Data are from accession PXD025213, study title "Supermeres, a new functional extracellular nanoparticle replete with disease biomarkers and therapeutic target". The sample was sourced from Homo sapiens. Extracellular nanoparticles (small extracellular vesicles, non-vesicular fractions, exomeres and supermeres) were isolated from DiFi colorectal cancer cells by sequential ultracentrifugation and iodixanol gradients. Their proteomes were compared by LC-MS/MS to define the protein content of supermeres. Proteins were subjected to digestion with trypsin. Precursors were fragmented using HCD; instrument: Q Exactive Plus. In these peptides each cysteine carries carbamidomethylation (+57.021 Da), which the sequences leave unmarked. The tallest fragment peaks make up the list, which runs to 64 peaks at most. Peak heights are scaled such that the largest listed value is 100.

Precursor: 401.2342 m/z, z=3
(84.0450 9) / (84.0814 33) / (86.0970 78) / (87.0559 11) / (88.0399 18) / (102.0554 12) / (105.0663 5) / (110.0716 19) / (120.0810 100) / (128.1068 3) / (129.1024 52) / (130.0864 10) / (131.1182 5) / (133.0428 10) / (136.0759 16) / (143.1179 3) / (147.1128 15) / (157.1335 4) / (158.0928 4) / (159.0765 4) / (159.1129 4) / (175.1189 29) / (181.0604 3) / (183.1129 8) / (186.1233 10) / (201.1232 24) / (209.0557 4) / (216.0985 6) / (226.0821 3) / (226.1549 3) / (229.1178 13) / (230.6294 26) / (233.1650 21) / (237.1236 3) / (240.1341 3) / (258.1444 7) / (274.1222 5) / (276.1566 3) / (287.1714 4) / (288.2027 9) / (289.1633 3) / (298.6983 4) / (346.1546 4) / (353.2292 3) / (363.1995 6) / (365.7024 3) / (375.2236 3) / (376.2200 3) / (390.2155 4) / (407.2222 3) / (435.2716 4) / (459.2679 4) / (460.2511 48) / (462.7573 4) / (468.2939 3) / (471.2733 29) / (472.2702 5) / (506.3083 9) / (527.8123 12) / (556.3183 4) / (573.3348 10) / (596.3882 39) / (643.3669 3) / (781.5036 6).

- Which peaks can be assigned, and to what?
  147.11 y1
596.39 y5
298.70 y5(2+)
781.50 y7
471.27 y8(2+)
527.81 y9(2+)
129.10 y1-18
130.09 y1-17
226.15 y2-18
462.76 y8-17(2+)
233.17 a2
346.15 int(CGK)
353.23 int(PVR)
84.08 Imm-K-17
86.10 Imm-L/I
120.08 Imm-F
133.04 Imm-C(cam)

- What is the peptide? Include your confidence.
  1. FLCGKPVRPK [99%]

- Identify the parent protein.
  Cell migration-inducing and hyaluronan-binding protein (CEMIP, Q8WUJ3), residues 401 to 410.

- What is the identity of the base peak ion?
  The ion at m/z 120.0810 is Imm-F, corresponding to the immonium ion of phenylalanine.

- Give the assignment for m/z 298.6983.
  m/z 298.6983 represents y5(2+), namely the last 5 residues (PVRPK), charge 2+.

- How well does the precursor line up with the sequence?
  Calculated m/z 401.2340 implies an error of +0.5 ppm.